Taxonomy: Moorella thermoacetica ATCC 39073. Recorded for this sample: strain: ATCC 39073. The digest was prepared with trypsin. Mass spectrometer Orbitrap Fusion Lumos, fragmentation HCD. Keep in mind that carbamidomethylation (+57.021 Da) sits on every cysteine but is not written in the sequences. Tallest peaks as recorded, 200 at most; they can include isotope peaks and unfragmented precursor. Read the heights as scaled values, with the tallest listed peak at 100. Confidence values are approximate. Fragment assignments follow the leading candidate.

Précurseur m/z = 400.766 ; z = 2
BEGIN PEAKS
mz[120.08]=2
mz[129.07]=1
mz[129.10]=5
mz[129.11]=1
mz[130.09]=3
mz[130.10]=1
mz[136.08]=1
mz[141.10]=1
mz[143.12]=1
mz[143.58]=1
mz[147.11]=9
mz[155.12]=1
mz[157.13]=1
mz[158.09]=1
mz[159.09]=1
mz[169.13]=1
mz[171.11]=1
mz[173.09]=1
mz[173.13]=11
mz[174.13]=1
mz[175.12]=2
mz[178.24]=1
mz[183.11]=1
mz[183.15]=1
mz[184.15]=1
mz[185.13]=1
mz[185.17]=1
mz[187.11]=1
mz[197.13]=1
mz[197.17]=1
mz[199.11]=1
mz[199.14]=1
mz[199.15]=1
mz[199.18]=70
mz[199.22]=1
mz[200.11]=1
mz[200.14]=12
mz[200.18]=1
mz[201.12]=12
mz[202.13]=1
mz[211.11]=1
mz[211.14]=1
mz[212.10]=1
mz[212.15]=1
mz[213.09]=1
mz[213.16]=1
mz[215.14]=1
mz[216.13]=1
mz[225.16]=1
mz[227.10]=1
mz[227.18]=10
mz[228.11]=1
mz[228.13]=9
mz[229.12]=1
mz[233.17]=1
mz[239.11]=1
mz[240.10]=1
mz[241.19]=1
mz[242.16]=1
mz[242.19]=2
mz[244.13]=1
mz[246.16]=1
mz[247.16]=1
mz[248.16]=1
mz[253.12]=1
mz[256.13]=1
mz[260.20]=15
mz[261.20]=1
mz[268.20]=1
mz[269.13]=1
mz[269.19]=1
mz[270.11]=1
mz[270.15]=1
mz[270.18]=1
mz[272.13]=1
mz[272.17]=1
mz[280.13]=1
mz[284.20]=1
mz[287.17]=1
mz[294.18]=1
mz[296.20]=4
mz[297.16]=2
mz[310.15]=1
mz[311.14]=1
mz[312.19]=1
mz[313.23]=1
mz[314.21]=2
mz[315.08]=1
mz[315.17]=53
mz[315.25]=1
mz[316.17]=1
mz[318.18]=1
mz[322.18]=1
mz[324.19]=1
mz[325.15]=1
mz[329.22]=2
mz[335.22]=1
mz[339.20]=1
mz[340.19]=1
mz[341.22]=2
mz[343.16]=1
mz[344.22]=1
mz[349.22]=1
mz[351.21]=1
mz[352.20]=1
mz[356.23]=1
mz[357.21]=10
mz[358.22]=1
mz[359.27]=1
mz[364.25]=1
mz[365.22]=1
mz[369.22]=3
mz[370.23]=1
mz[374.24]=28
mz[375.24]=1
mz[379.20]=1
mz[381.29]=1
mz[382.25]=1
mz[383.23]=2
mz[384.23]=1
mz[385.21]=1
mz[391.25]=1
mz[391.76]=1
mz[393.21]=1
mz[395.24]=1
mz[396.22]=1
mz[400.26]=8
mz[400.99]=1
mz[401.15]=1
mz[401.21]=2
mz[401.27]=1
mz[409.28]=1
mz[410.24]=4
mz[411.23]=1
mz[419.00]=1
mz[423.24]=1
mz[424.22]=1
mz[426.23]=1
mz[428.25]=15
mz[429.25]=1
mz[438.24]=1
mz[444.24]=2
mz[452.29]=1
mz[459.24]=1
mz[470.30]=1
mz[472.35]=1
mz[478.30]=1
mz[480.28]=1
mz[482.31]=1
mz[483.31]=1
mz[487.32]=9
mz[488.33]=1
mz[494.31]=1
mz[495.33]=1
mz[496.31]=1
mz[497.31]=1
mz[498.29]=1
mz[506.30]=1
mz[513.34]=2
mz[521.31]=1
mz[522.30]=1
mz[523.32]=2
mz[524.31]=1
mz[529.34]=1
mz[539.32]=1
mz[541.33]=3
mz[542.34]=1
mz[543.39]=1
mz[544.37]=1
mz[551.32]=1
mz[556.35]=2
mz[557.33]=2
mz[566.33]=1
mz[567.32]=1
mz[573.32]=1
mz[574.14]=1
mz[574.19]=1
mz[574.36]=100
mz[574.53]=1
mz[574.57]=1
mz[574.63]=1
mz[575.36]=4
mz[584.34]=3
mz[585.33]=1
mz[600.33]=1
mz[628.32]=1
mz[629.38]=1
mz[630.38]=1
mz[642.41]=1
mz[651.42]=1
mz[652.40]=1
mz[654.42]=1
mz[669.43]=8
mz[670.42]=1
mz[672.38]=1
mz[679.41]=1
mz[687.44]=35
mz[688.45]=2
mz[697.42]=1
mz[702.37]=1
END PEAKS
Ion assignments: 147.11 = y1 +K, 260.20 = y2 +I, 374.24 = y3 +N, 487.32 = y4 +I, 574.36 = y5 +S, 687.44 = y6 +L, 344.22 = y6^2, 227.18 = b2 +LL, 314.21 = b3 +S, 541.33 = b5 +IN, 654.42 = b6 +I, 129.10 = y1-18, 130.09 = y1-17, 242.19 = y2-18, 356.23 = y3-18, 357.21 = y3-17, 470.30 = y4-17, 556.35 = y5-18, 557.33 = y5-17, 669.43 = y6-18, 335.22 = y6-18^2, 296.20 = b3-18, 409.28 = b4-18, 523.32 = b5-18, 524.31 = b5-17, 199.18 = a2, 513.34 = a5, 391.76 = p-18^2, 173.13 = int. LS-28, 183.11 = int. LS-18, 200.14 = int. IN-28, 201.12 = int. LS, 228.13 = int. IN, 297.16 = int. SIN-18, 315.17 = int. SIN, 341.22 = int. INI, 428.25 = int. LSIN, 174.13 = int. LS-28 iso1, 202.13 = int. LS iso1, 261.20 = y2 iso1, 358.22 = y3-17 iso1, 375.24 = y3 iso1, 488.33 = y4 iso1, 542.34 = b5 iso1, 688.45 = y6 iso1
Match: LLSINIK
Conf.: 0.99
Other possibilities: none in contention
Elemental formula: C37H69N9O10 | Monoisotopic mass: 799.5167 Da | Matched intensity: 82% | Cleavages seen: 6 of 6 | Precursor neutral mass: 799.517 Da
Likely co-fragmented peptide: GLFLPPR (2+), giving 171.11 = b2, 175.12 = y1, 272.17 = y2, 318.18 = b3, 369.22 = y3, 482.31 = y4, 629.38 = y5